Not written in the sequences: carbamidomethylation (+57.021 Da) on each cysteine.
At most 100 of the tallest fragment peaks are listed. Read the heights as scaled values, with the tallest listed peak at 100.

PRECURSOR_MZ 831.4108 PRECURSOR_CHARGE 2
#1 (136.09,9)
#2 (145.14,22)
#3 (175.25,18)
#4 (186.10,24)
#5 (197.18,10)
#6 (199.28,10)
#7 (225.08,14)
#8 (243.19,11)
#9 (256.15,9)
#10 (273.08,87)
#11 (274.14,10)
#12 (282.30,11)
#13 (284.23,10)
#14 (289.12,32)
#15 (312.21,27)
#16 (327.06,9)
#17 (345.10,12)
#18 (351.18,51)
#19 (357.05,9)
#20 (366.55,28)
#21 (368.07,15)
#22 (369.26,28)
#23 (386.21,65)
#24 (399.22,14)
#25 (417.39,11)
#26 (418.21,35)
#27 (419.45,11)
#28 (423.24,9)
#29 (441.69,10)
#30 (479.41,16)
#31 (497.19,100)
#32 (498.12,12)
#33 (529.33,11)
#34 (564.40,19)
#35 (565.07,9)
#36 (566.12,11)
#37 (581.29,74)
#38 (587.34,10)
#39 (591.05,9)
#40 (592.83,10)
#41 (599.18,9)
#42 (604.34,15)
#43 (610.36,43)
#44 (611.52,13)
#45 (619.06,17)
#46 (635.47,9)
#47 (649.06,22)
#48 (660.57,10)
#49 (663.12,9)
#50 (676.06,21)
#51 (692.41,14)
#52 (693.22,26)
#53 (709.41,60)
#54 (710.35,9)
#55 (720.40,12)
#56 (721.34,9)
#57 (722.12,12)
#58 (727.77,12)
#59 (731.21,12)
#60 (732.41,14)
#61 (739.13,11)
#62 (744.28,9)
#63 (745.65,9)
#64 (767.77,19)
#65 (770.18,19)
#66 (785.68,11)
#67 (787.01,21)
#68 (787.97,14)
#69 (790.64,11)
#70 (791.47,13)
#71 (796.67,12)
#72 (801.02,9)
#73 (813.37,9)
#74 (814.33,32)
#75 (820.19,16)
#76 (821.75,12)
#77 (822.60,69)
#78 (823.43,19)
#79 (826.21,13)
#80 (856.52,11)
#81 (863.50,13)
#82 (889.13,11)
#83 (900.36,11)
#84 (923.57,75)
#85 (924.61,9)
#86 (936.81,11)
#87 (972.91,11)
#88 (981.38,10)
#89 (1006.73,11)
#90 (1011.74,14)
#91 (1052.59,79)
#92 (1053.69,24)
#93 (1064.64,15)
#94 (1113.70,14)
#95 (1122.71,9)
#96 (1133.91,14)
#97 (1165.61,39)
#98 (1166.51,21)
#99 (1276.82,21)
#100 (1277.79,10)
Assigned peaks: y1 = 175.25, y2 = 289.12, y3 = 418.21, y4 = 581.29, y5 = 709.41, y7 = 923.57, y8 = 1052.59, y9 = 1165.61, y11++ = 676.06, b2 = 225.08, b3 = 312.21, b4 = 369.26, b5 = 497.19, b6 = 610.36, b4-H2O = 351.18, a2 = 197.18, a3 = 284.23, precursor-H2O++ = 822.60, Y immonium = 136.09, b5 isotope = 498.12, b6 isotope = 611.52, y5 isotope = 710.35, y7 isotope = 924.61, y8 isotope = 1053.69, y9 isotope = 1166.51
Plausible peptides: {"(pyro)-QLSGQIETLQYENR": 0.99}
Elemental formula: C71H112N20O26
Precursor mass error: +0.8 ppm
Share of listed intensity explained: 44%
Bond coverage: 11 of 13
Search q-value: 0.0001
Measured neutral mass: 1660.807 Da
Stretches of unproven order: Q1-L2, T8-L9

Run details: Material from Methylorubrum extorquens PA1 was analysed. Digest: trypsin. The fragmentation method was HCD, and the measurements were made on Orbitrap Fusion. Low-resolution MS/MS; allow 0.5 m/z on fragment masses.